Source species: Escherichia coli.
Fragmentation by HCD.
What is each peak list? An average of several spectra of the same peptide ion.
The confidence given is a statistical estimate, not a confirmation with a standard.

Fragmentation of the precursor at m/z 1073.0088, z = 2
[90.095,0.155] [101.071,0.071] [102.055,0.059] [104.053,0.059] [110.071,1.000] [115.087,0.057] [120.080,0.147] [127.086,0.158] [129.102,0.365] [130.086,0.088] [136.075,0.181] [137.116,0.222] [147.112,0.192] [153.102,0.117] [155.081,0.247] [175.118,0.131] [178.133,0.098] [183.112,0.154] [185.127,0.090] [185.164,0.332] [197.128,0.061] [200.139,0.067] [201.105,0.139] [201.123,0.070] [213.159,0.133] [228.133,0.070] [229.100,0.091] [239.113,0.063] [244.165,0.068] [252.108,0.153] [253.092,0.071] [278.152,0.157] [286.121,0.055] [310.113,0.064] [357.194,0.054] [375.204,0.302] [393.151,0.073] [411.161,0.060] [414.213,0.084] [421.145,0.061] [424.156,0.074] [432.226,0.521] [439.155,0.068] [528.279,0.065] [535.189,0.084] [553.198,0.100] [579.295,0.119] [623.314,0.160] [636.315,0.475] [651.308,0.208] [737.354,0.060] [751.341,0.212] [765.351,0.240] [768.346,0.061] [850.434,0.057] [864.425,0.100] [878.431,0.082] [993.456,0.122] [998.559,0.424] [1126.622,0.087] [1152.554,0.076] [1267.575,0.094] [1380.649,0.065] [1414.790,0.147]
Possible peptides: {"LVEGDHNIDC[+57.0215]KIDGFGPMK": "99%"}
Formula: C92H145N25O30S2
Intensity explained: 72%
Backbone bonds with an ion: 13 of 18
Protein: Protein YjdM (yjdM, P0AFJ1)
Residues: 84-102
Protein's organism: Escherichia coli
Peak identities: 102.055 is immonium E | 104.053 is immonium M | 110.071 is immonium H | 120.080 is immonium F | 127.086 is int(GP-CO) | 129.102 is y1-H2O | 130.086 is y1-NH3 | 147.112 is y1 | 155.081 is int(GP) | 185.164 is a2 | 200.139 is int(NI-CO) | 201.105 is int(PM-CO) | 213.159 is b2 | 228.133 is int(NI) | 229.100 is int(PM) | 252.108 is int(HN) | 253.092 is int(DH) | 278.152 is y2 | 286.121 is int(GPM) | 310.113 is int(GDH) | 357.194 is y3-H2O | 375.204 is y3 | 414.213 is y4-H2O | 424.156 is int(GDHN) | 432.226 is y4 | 439.155 is int(EGDH) | 579.295 is y5 | 623.314 is a6 | 636.315 is y6 | 651.308 is b6 | 737.354 is a7 | 751.341 is y7 | 765.351 is b7 | 850.434 is a8 | 864.425 is y8 | 878.431 is b8 | 993.456 is b9 | 1152.554 is y10 | 1267.575 is y11 | 1380.649 is y12